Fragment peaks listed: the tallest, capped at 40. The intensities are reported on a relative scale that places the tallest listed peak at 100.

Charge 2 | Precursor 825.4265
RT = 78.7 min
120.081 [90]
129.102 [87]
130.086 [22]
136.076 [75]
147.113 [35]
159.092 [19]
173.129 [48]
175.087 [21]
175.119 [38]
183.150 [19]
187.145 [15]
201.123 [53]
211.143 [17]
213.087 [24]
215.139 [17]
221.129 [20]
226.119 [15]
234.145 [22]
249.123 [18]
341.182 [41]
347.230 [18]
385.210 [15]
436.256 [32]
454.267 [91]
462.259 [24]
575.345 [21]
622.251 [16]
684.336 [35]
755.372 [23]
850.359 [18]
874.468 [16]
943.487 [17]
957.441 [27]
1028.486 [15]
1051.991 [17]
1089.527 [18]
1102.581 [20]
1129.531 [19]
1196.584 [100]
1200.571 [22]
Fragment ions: 120.081 immonium F, 129.102 y1-H2O, 130.086 y1-NH3, 147.113 y1, 173.129 internal IS-CO, 183.150 internal LP-CO, 201.123 internal IS, 211.143 internal LP, 213.087 b2, 234.145 y2, 341.182 b3, 347.230 y3, 436.256 b4-H2O, 454.267 b4, 462.259 y4, 575.345 y5, 622.251 internal PDFFD, 1196.584 y10
Sequences that fit:
1) PDKLPDFFDIDISK (99%)
Mass error: +2.2 ppm
Bonds covered: 8 of 13
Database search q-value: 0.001
Neutral mass: 1648.838 Da
Cleavage: one end was not made by the enzyme
Stretches of unproven order: P1-D2, P5-D9

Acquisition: The origin of the sample is Maribacter sp. MAR_2009_72. Experimental condition: strain: MAR_2009_72 (DSM 29384); material: cells; medium: HaHa_100V with 0.3 g/L casamino acids; treatment: galactose; dose: 2 g/L; time: harvest at OD600 0.25. Proteins were proteolysed with trypsin. Acquired on Q Exactive HF with HCD.